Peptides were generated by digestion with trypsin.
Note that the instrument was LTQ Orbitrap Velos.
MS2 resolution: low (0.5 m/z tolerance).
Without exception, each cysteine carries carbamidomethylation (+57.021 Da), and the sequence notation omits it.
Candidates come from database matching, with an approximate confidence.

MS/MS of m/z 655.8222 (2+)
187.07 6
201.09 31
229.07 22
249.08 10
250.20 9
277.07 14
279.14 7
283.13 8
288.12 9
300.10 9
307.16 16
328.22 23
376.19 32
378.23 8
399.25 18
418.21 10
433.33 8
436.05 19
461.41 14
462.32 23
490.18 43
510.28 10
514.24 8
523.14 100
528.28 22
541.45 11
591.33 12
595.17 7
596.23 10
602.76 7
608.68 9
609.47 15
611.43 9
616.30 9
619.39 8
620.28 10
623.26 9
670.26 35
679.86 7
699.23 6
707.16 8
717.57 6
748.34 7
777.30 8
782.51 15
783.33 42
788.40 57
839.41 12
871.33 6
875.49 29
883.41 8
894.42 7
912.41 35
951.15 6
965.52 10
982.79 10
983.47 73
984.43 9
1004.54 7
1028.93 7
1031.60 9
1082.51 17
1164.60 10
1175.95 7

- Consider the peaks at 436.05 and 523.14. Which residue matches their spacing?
  The gap equals 87.09 and corresponds to serine (S), which has a residue mass of 87.03.

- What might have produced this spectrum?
  DLVAELFSECK
Conf.: 99%

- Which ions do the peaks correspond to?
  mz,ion
523.14,y4
983.47,y8
788.40,b7
783.33,y6
670.26,y5
912.41,y7
201.09,a2
875.49,b8
328.22,b3
229.07,b2
528.28,b5
436.05,y3
399.25,b4
1082.51,y9
307.16,y2
510.28,b5-H2O
1164.60,b10
418.21,y3-H2O
623.26,b6-H2O
984.43,y8+i
300.10,a3
894.42,y7-H2O
1004.54,b9

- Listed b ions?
  b2, b3, b4, b5, b7, b8, b9 and b10.

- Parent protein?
  Proteasome regulatory non-ATPase subunit, putative (CGC20_26000, A0A3S7X246), residues 269 to 279 (shared; other genes: 1).

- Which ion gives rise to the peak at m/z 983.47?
  mz=983.47; ion=y8; description=the last 8 residues (AELFSECK), charge 1+